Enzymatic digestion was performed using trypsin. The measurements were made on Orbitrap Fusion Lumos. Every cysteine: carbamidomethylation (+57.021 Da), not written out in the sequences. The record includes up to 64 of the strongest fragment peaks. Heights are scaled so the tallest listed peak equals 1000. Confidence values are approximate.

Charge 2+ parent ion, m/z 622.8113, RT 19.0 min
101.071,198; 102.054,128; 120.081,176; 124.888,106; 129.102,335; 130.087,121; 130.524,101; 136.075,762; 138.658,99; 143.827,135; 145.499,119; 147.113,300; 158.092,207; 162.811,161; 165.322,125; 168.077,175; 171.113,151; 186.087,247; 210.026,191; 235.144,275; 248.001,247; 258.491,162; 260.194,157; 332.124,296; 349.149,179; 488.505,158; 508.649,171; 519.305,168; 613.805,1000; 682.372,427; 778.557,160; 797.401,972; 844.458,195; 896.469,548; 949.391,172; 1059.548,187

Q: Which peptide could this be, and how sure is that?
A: QGYVDYSATLK
Estimated confidence: 99%

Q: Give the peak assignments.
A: 101.07 a1 | 129.10 y1-H2O | 130.09 y1-NH3 | 136.08 imm(Y) | 147.11 y1 | 158.09 a2 | 168.08 b2-H2O | 186.09 b2 | 260.19 y2 | 332.12 b3-NH3 | 349.15 b3 | 519.31 y5 | 613.81 parent-H2O^2+ | 682.37 y6 | 797.40 y7 | 896.47 y8 | 1059.55 y9